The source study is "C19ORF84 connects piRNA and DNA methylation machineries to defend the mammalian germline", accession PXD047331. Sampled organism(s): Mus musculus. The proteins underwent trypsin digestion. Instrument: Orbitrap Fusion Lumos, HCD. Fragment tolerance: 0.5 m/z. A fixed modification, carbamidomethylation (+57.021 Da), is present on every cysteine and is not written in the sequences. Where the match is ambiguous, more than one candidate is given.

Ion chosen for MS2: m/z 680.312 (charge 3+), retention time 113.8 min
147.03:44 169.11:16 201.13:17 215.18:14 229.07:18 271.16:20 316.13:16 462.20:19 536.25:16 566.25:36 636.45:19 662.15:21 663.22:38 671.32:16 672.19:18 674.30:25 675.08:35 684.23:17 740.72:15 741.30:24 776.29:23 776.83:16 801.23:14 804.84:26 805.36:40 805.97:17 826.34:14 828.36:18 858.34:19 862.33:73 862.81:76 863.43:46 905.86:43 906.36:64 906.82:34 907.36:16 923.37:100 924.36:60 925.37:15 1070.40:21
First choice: GGNSN[Deamidated]GALCHFPFLYNNR
Probability correct: 0.40
Alternative assignments: anything else (confidence 0.60)
Neutral mass: 2037.914 Da
Ion assignments: 566.25 [y4] | 826.34 [y6] | 923.37 [y7] | 462.20 [y7(2+)] | 1070.40 [y8] | 684.23 [y10(2+)] | 741.30 [y11(2+)] | 776.29 [y12(2+)] | 805.36 [y13(2+)] | 862.81 [y14(2+)] | 906.36 [y15(2+)] | 229.07 [b3] | 316.13 [b4] | 672.19 [b8] | 271.16 [y2-18] | 662.15 [y5-17] | 201.13 [a3] | 674.30 [prec-18(3+)] | 924.36 [y7+i]